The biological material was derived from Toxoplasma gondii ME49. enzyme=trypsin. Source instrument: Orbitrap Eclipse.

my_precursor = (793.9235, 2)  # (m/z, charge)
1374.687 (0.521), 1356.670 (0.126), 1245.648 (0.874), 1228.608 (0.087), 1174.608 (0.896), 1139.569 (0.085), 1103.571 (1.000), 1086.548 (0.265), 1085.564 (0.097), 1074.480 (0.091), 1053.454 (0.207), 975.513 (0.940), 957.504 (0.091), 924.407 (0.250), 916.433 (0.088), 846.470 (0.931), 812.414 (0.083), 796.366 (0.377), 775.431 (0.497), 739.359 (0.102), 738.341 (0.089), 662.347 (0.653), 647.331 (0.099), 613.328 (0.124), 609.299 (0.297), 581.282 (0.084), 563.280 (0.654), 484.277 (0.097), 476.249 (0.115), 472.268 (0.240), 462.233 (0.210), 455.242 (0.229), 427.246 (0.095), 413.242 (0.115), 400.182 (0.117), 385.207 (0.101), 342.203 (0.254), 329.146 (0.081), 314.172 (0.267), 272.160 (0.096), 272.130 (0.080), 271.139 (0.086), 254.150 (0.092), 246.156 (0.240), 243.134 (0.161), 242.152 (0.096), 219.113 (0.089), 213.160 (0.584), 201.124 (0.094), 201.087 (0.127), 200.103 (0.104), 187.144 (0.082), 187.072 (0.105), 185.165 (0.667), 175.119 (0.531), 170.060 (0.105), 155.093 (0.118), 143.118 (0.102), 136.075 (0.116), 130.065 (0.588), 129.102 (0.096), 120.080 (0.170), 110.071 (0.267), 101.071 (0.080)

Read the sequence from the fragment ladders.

The precursor, m/z 793.9235 with charge state 2+, has neutral mass 1585.832 Da.

The y series is read from the C-terminus and starts from water plus a proton (19.018):
y1 175.119: +156.101 = R
y(n) 476.249: +301.130 = an unassigned stretch
y(n) 563.280: +87.031 = S
y(n) 662.347: +99.067 = V
y(n) 775.431: +113.084 = L/I
y(n) 846.470: +71.039 = A
y(n) 975.513: +129.043 = E
y(n) 1103.571: +128.058 = Q
y(n) 1174.608: +71.037 = A
y(n) 1245.648: +71.040 = A
y(n) 1374.687: +129.039 = E
End of the y ladder to MH+: 212.15 = maybe L/I + V; order not shown

b-ion ladder, read starting at the N-terminus, from a single proton (1.007):
b2 213.160: +212.153 = maybe L/I + V; order not shown
b3 342.203: +129.043 = E
b4 413.242: +71.039 = A
b5 484.277: +71.035 = A
b(n) 812.414: +328.137 = an unassigned stretch

So far the sequence reads [212.153 Da]EAAQEALVS[301.130 Da]R, with masses in place of the unread parts. L = Leu or Ile.

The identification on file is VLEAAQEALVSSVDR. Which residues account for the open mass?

212.153: VL, 212.152 by calculation
301.130: SVD, 301.127 by calculation
Total: 1585.831 Da calculated, 1585.832 Da from the precursor.

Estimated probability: 99%
Peaks accounted for:
175.119 → y1
476.249 → y4
563.280 → y5
662.347 → y6
775.431 → y7
846.470 → y8
975.513 → y9
1103.571 → y10
1174.608 → y11
1245.648 → y12
1374.687 → y13
213.160 → b2
342.203 → b3
413.242 → b4
484.277 → b5
812.414 → b8
957.504 → y9-H2O
1085.564 → y10-H2O
1086.548 → y10-NH3
1228.608 → y12-NH3
1356.670 → y13-H2O
185.165 → a2
200.103 → internal-AQ
201.087 → internal-EA
243.134 → internal-LE
271.139 → internal-AAQ
314.172 → internal-LEA
329.146 → internal-AQE
385.207 → internal-LEAA
400.182 → internal-EAAQ
101.071 → immonium Q